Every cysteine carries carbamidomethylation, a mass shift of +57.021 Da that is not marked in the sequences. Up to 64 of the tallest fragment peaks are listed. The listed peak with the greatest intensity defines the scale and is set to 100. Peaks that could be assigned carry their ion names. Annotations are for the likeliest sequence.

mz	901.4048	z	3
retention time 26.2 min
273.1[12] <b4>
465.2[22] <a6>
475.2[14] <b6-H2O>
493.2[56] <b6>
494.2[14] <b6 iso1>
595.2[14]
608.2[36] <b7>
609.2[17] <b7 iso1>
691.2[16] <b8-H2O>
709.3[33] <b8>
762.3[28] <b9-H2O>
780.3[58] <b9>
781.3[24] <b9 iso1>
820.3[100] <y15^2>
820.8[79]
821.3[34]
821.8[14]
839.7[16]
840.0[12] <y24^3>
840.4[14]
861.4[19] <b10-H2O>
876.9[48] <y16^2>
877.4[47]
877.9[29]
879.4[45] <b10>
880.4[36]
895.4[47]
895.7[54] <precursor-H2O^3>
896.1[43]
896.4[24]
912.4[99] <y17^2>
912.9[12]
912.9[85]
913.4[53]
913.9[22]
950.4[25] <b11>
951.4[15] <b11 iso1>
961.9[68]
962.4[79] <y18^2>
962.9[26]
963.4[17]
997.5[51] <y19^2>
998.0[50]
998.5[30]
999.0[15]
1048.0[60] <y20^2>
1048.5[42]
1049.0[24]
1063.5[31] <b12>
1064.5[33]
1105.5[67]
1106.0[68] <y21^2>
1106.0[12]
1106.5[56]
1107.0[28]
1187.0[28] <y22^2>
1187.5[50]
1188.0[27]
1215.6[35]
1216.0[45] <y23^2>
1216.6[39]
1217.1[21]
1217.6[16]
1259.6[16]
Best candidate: GGASGYDTAVALPASGDDEEYAKENSK (confidence 90%)
Modified residues: none; Calculated mass: 2701.1991 Da; Precursor mass error: -2.4 ppm; Backbone bonds with an ion: 10 of 26; From protein: Oxygen-evolving enhancer protein 1, chloroplastic (PSBO, P46483); Location: 253-279; Neutral mass: 2701.193 Da

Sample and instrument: The sample derives from Euglena gracilis. Sample details: strain: NIES-48; material: cells; treatment: aerobic; medium: nitrogen-free modified Cramer-Myers medium pH 3.5; extract: K-epsilon-GG ubiquitin remnant peptide enrichment; method: timsTOF HT, 60 min gradient, DDA. The sample was digested using trypsin. The fragment scans are low resolution (about ±0.5 m/z).